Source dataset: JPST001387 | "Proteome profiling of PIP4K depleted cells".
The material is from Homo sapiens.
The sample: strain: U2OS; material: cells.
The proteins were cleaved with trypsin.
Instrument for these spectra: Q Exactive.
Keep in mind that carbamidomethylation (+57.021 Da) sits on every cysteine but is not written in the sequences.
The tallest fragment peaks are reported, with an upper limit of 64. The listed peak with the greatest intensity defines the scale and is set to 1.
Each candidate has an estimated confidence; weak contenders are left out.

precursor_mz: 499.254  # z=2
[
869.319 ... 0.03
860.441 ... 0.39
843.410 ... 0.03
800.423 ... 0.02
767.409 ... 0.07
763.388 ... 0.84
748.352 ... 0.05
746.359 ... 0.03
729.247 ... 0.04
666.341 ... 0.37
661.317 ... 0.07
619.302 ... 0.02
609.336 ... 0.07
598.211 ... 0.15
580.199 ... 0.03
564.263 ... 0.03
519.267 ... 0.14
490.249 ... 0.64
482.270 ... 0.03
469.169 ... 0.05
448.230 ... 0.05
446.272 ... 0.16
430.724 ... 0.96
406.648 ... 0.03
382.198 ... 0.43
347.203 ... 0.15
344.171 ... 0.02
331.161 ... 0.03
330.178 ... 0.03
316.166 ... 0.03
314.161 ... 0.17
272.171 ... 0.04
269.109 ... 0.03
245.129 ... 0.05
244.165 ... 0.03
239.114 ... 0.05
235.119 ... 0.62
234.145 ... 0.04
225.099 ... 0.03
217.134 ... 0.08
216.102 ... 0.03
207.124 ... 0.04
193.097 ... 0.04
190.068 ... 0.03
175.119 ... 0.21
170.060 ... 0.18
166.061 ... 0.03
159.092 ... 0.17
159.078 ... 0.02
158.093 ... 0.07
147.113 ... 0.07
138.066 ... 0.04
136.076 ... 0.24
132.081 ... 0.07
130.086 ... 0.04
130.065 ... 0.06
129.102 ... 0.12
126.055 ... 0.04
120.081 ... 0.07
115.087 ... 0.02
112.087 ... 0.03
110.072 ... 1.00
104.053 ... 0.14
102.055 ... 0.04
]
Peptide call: HPPFASWR
Est. probability: 0.99
Alternative assignments: none
Chemical formula: C48H64N14O10; Calculated mass: 996.4930 Da; Matched intensity: 73%; Cleavages seen: 6 of 7; Protein: Beta-galactosidase (lacZ, P00722); Species: Escherichia coli; Neutral mass: 996.493 Da; Termini: one end was not made by the enzyme; Order not shown by the fragments: S6-W7
Fragment ions: 175.119 [y1] | 448.230 [y3] | 519.267 [y4] | 666.341 [y5] | 763.388 [y6] | 382.198 [y6++] | 860.441 [y7] | 430.724 [y7++] | 235.119 [b2] | 158.093 [y1-NH3] | 344.171 [y2-NH3] | 746.359 [y6-NH3] | 843.410 [y7-NH3] | 314.161 [b3-H2O] | 619.302 [b6-H2O] | 207.124 [a2] | 490.249 [precursor-H2O++] | 159.078 [int AS] | 217.134 [int PF-CO] | 245.129 [int PF] | 316.166 [int PFA] | 110.072 [imm(H)] | 112.087 [imm(R-NH3)] | 120.081 [imm(F)] | 159.092 [imm(W)]